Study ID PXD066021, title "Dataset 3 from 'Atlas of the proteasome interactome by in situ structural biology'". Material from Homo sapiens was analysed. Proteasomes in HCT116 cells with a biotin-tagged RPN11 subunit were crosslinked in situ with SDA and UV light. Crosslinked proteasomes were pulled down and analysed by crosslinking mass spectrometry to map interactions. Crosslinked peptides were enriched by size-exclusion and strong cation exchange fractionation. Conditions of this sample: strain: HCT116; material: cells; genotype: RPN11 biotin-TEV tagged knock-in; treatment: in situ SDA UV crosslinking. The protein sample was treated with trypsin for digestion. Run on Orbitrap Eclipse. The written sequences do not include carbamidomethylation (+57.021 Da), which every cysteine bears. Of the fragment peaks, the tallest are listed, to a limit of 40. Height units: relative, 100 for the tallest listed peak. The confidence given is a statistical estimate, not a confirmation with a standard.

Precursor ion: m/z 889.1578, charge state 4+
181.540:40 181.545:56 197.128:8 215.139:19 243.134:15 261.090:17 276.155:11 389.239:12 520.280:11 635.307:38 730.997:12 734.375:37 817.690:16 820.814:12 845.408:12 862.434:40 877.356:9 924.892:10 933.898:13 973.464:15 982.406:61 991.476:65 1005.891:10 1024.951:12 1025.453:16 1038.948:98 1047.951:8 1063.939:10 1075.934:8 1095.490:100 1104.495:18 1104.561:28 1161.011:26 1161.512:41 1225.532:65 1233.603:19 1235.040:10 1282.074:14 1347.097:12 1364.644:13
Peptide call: no peptide assigned
Precursor neutral mass: 3552.602 Da